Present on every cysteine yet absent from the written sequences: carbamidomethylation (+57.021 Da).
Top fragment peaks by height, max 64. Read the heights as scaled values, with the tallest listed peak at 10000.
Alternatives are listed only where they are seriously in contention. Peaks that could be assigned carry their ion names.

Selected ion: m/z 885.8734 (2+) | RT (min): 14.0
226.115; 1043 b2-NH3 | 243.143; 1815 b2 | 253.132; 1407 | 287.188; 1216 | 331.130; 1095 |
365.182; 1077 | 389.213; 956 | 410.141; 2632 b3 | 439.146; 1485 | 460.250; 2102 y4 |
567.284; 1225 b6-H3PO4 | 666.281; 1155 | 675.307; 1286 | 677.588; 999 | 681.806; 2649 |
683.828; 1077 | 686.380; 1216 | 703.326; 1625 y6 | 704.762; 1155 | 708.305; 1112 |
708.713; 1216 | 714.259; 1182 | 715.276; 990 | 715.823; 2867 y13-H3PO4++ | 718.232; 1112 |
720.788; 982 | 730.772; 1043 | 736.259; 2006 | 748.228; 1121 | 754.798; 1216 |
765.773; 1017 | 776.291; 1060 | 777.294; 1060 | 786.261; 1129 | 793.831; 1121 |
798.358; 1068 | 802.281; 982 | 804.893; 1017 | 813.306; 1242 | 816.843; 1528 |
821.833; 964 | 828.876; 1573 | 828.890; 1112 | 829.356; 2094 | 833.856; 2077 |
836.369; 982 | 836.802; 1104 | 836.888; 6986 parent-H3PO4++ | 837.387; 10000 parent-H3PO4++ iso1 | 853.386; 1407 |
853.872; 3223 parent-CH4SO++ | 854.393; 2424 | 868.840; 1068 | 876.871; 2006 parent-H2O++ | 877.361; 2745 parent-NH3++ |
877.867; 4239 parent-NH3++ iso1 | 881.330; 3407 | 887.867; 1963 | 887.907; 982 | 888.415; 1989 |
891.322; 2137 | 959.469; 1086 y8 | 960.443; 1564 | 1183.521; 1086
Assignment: NKS(ph)PSAM(ox)QQQDGLDR
Assignment confidence: possible, 60%
Close rivals: none close

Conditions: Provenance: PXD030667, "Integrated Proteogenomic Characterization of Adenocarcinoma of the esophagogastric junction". Source species: Homo sapiens. Proteins were subjected to digestion with trypsin. Instrument of acquisition: autoflex.